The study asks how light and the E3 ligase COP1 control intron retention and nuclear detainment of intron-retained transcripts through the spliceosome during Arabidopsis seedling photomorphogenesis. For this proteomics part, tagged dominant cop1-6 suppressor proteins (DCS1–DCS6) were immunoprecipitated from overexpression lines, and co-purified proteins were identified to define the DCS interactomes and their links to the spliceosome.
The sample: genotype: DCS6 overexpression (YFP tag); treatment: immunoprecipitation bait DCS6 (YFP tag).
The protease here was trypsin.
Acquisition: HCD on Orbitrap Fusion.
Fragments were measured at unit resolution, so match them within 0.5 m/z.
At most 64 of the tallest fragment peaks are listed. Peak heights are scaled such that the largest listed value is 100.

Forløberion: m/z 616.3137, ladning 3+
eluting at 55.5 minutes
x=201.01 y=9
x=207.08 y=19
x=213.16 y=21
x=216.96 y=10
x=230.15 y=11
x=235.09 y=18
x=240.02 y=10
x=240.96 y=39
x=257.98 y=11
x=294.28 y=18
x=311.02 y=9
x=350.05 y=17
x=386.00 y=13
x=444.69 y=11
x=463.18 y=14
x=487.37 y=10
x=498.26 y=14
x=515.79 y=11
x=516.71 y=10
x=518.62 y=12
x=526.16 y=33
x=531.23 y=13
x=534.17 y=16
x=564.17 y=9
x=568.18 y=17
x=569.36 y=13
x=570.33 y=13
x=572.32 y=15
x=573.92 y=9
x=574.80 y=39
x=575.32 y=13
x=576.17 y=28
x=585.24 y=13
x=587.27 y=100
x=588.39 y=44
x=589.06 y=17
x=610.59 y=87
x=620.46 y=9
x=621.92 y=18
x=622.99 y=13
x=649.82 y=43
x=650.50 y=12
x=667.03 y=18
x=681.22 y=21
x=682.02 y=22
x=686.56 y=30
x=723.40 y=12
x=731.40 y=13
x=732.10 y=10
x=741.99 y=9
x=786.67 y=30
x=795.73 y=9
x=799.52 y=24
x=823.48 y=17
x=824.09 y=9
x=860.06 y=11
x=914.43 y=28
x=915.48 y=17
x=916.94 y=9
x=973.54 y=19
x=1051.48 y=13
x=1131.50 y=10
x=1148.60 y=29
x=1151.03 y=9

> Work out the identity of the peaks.
a2 = 230.15, b9-H2O 2+ = 515.79, y9 2+ = 526.16, b10-H2O 2+ = 572.32, y10 2+ = 574.80, y5 = 587.27, y5 isotope = 588.39, p-H2O 3+ = 610.59, b11-H2O 2+ = 621.92, y12 2+ = 667.03, y13 2+ = 731.40, y14 2+ = 795.73, y7 = 799.52, y15 2+ = 860.06, y8 = 914.43, y9 = 1051.48, y10 = 1148.60

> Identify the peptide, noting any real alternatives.
QEQEALPHDLVPSLDR
Reliability: very strong

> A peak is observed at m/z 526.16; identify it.
The m/z 526.16 peak is y9 2+, meaning the last 9 residues (HDLVPSLDR), charge 2+.

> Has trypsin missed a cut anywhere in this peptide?
No missed cleavages.

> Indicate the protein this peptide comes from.
Malonyl-CoA:anthocyanidin 5-O-glucoside-6''-O-malonyltransferase (5MAT, Q9LJB4), residues 183 to 198; number of other genes with the same peptide: 4.

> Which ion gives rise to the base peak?
The m/z 587.27 peak is y5, meaning the last 5 residues (PSLDR), charge 1+.